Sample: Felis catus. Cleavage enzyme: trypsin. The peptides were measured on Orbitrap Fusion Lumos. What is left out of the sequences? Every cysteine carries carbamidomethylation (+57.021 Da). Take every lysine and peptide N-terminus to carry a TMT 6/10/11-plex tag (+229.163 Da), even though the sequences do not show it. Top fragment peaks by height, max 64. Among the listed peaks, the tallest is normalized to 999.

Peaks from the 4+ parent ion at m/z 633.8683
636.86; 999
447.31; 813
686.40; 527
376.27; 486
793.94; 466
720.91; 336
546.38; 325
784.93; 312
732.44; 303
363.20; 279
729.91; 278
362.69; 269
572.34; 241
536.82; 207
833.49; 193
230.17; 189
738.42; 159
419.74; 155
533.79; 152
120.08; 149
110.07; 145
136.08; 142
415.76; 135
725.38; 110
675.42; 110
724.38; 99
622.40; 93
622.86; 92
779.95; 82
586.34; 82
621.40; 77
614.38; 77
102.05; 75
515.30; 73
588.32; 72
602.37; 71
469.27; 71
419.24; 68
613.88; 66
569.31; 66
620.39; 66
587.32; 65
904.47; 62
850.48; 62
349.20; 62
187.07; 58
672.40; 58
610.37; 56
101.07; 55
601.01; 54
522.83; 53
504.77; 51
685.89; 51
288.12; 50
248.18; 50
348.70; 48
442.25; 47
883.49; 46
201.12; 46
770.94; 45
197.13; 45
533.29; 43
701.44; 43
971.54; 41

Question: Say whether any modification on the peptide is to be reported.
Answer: No, none to report.

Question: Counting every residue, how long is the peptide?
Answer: 17 residues.

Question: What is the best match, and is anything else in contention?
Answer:
- KQDLEAEVSQLTGEVAK	0.99

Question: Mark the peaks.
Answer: 376.27 (y1); 447.31 (y2); 546.38 (y3); 675.42 (y4); 732.44 (y5); 833.49 (y6); 415.76 (b3^2); 536.82 (b5^2); 572.34 (b6^2); 636.86 (b7^2); 686.40 (b8^2); 729.91 (b9^2); 793.94 (b10^2); 850.48 (b11^2); 720.91 (b9-H2O^2); 784.93 (b10-H2O^2); 187.07 (int GE); 288.12 (int TGE); 101.07 (Imm-Q); 102.05 (Imm-E); 230.17 (tag ion)